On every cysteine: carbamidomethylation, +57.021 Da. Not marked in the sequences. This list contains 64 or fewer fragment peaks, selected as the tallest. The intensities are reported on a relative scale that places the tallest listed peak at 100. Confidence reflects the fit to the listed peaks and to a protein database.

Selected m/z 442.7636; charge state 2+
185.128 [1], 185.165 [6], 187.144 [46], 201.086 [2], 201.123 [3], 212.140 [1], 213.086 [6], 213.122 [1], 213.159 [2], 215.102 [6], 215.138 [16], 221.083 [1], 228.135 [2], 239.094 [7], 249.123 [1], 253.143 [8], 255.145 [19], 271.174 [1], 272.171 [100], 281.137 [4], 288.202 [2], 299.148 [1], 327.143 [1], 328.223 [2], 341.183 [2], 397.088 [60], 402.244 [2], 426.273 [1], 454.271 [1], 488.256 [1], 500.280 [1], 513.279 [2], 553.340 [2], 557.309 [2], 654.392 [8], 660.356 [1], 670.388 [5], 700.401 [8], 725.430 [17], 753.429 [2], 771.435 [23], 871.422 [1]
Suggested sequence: TLLVADPR (55%); else TLLGEVPR (5%)
The evidence is split between these peptides.
Neutral mass: 883.513 Da
Assignments, assuming the first: 185.165 = LV-CO internal | 187.144 = a2 | 213.086 = DP internal | 213.159 = LV internal | 215.138 = b2 | 255.145 = y2-NH3 | 272.171 = y2 | 328.223 = b3 | 557.309 = y5 | 670.388 = y6

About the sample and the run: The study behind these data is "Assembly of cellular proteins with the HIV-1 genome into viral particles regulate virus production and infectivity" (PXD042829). The sample is from Homo sapiens. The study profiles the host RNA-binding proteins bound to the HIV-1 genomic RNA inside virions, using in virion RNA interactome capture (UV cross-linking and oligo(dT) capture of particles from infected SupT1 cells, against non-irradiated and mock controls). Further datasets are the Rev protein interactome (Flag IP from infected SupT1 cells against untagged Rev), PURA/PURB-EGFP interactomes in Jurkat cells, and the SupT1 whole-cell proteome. Conditions of this sample: strain: SupT1; material: virion RNA interactome capture eluate (oligo(dT) capture of purified viral particles). Proteolytic enzyme: trypsin. Instrument used: Q Exactive. These are deconvoluted peaks, so an ion of higher charge, the precursor included, can appear at its 1+ m/z.